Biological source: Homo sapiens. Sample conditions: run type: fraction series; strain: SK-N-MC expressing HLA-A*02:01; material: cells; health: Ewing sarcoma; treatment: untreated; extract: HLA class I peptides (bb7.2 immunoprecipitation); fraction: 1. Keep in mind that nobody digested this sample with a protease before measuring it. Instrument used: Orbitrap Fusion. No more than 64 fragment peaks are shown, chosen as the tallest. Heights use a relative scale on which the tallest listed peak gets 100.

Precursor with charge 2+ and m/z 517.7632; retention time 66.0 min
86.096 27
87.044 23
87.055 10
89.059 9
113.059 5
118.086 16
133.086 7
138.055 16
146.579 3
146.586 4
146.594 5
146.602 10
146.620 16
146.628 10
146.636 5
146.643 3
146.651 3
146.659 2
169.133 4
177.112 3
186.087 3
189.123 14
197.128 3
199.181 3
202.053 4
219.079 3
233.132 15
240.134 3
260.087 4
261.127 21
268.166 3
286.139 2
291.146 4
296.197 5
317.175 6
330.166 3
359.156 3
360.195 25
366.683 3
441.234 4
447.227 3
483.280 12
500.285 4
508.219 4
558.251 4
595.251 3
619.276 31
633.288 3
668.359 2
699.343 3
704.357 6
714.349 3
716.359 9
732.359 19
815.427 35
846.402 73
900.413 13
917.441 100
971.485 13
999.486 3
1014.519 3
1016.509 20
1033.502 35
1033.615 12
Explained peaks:
917.441,b9
846.402,b8
619.276,b6
86.096,immonium L/I
360.195,b3
261.127,b2
732.359,b7
118.086,y1
233.132,a2
189.123,y2
900.413,b9-NH3
87.055,immonium N
296.197,b3-CH4SO
260.087,internal SGD
447.227,b4
186.087,internal NA
359.156,internal VSGD
714.349,b7-H2O
197.128,b2-CH4SO
286.139,y3-NH3
668.359,b7-CH4SO
Interpretation: M(+15.99)LVSGDLNAV (very high)
Modifications: oxidation on M1 | Elemental formula: C43H75N11O16S | Calculated monoisotopic mass: 1033.5114 Da | Cleavages seen: 7 of 9 | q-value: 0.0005 | Protein: Importin-9 (IPO9, Q96P70) | Taxon: Homo sapiens